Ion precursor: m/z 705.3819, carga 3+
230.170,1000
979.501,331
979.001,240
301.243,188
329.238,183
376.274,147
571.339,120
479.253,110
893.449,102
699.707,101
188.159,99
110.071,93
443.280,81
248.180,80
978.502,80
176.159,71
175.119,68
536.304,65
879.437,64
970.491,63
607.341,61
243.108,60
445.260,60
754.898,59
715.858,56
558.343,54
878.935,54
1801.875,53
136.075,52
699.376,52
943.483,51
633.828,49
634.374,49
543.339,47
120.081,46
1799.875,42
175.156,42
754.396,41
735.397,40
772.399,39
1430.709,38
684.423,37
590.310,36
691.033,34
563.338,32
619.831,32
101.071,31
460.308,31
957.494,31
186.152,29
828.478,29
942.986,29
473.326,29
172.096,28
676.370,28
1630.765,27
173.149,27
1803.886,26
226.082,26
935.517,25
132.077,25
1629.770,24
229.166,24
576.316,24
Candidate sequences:
  [+229.1629]-VNQIGSVTESLQAC[+57.0215]K[+229.1629] with a sodium ion in place of a proton (+21.982 Da); the site is not settled | 70%
  [+229.1629]-VNQIGSVTESIQAC[+57.0215]K[+229.1629] with a sodium ion in place of a proton (+21.982 Da) (unlocalised) | 20%
I/L variants: identical fragment masses.
Peak labels (best match):
- 101.071: immonium Q
- 230.170: intact tag
- 301.243: a1
- 329.238: b1
- 376.274: y1
- 443.280: b2
- 536.304: y2
- 543.339: a3
- 571.339: b3
- 590.310: y3-NH3
- 607.341: y3
- 684.423: b4
- 699.376: prec-H2O+++
- 699.707: prec-NH3+++
- 715.858: y11++
- 735.397: y4
- 772.399: y12++
- 828.478: b6
- 893.449: y14++
- 935.517: y6
- 1430.709: y11

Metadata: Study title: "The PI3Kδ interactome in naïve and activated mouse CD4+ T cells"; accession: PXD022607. In terms of species, the sample is from Mus musculus. Sample conditions: material: CD4+ T cell blasts; extract: streptavidin affinity purification; mixed: p110δ-AviTag vs control pull-down, unstimulated vs TCR-stimulated. Digestion: trypsin. Which instrument and fragmentation? Q Exactive Plus and HCD.